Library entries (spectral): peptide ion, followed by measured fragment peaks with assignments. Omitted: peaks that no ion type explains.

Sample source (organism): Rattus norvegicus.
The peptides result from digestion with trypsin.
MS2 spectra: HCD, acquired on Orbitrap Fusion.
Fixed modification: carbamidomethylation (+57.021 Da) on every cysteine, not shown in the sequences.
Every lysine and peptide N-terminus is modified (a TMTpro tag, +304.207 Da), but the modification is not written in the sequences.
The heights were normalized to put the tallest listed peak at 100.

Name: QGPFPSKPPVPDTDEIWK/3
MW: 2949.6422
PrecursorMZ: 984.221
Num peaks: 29
294.181 16 internal PPV
305.214 76 whole tag
405.278 22 a1
429.161 7 internal PDTD
433.273 82 b1
451.319 78 y1
490.294 40 b2
506.260 8 internal PPVPD
558.204 16 internal PDTDE
617.393 20 internal PSK
637.398 84 y2
666.899 12 b7-H2O(2+)
671.288 11 internal PDTDEI
675.904 100 b7(2+)
706.420 32 a4
724.430 11 b8(2+)
734.415 50 b4
750.483 21 y3
800.930 24 y11(2+)
822.491 30 b10(2+)
861.514 10 y4-H2O
879.524 17 y4
910.566 8 internal PSKPPV
918.499 13 b6
1095.599 14 y6
1307.677 52 y8
1350.799 15 b7
1600.852 24 y11
1601.853 28 y11 isotope
Reliability: almost certain, 99%

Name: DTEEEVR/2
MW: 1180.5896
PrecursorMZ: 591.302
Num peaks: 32
157.108 2 y1-H2O
158.092 15 y1-NH3
175.119 67 y1
213.087 2 internal TE-H2O
231.098 4 internal TE
241.082 4 internal EE-H2O
257.161 16 y2-NH3
259.092 7 internal EE
274.187 100 y2
305.214 3 whole tag
360.140 5 internal TEE
385.219 2 y3-H2O
386.203 2 y3-NH3
388.135 2 internal EEE
403.230 18 y3
420.241 20 b1
489.182 4 internal TEEE
503.279 2 b2-H2O
514.261 1 y4-H2O
521.289 9 b2
532.272 22 y4
582.297 2 precursor-H2O(2+)
622.336 4 a3
650.331 18 b3
661.315 3 y5
744.352 2 y6-H2O
751.379 5 a4
761.363 2 b4-H2O
762.362 67 y6
779.374 28 b4
880.421 9 a5
908.416 33 b5
Reliability: almost certain, 99%

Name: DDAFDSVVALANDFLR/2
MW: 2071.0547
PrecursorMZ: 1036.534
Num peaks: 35
120.081 7 Imm-F
158.092 10 y1-NH3
175.119 49 y1
185.128 5 internal AL
271.176 8 y2-NH3
288.202 7 y2
301.114 9 internal AND
305.214 12 whole tag
420.241 28 b1
435.271 100 y3
533.272 8 y4-NH3
535.268 63 b2
550.298 8 y4
606.304 24 b3
647.314 8 y5-NH3
664.340 5 y5
725.378 7 y13-NH3(2+)
735.377 12 y6
753.373 13 b4
848.461 7 y7
849.466 8 y7 isotope
868.400 39 b5
919.497 14 y8
937.422 14 b6-H2O
955.432 15 b6
1018.564 9 y9
1028.028 12 precursor-NH3(2+)
1054.498 19 b7
1153.567 12 b8
1154.571 14 b8 isotope
1204.667 48 y11
1224.604 9 b9
1319.695 7 y12
1466.763 5 y13
1537.796 9 y14
Reliability: almost certain, 99%

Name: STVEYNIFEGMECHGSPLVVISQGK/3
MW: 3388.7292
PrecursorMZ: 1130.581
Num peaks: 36
120.081 28 Imm-F
136.076 28 Imm-Y
183.149 12 internal PL-CO
195.087 14 internal HG
211.144 11 internal PL
278.113 12 internal YN
282.119 11 internal HGS
298.096 16 internal CH
298.176 8 internal SPL
305.214 61 whole tag
310.212 17 internal PLV
334.139 14 internal FEG
355.118 9 internal CHG
364.252 9 a1
392.246 40 b1
409.281 16 internal PLVV
451.320 100 y1
475.283 10 b2-H2O
493.293 36 b2
508.341 83 y2
564.367 9 a3
592.362 45 b3
636.399 29 y3
693.409 9 a4
721.404 85 b4
723.431 79 y4
836.515 49 y5
884.467 33 b5
935.583 34 y6
998.510 57 b6
1034.651 11 y7
1111.594 38 b7
1244.789 24 y9
1245.791 27 y9 isotope
1387.704 10 b9
1388.710 14 b9 isotope
Reliability: almost certain, 99%

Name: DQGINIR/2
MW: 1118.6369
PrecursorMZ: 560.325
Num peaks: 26
158.092 8 y1-NH3
175.119 45 y1
186.087 3 internal QG
200.139 11 internal IN-CO
228.134 8 internal IN
271.176 8 y2-NH3
285.156 3 internal GIN
288.203 11 y2
299.171 4 internal QGI
305.214 4 whole tag
385.219 14 y3-NH3
402.245 4 y3
413.214 4 internal QGIN
420.241 23 b1
498.303 2 y4-NH3
515.329 2 y4
548.300 6 b2
572.351 6 y5
588.295 2 b3-NH3
605.321 35 b3
683.383 11 y6-NH3
690.410 7 a4
700.409 100 y6
718.405 14 b4
804.453 2 a5
832.448 18 b5
Reliability: almost certain, 99%

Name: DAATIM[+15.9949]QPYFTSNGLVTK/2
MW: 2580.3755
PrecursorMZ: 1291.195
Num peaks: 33
276.101 6 internal M[+15.9949]Q
305.215 26 whole tag
392.247 11 a1
408.191 7 internal PYF
420.241 76 b1
451.320 77 y1
463.283 12 a2
491.278 45 b2
534.321 15 a3
552.367 100 y2
562.315 55 b3
635.369 11 a4
645.353 40 b4-H2O
651.436 51 y3
663.363 95 b4
748.452 30 a5
758.437 31 b5-H2O
764.522 9 y4
776.447 55 b5
821.541 30 y5
859.484 41 b6-CH4SO
905.471 5 b6-H2O
918.558 8 y6-NH3
923.482 30 b6
935.584 15 y6
987.543 40 b7-CH4SO
1022.615 29 y7
1023.550 6 a7
1051.540 27 b7
1123.662 23 y8
1259.198 10 precursor-CH4SO(2+)
1270.734 8 y9
1530.847 24 y11
Reliability: almost certain, 99%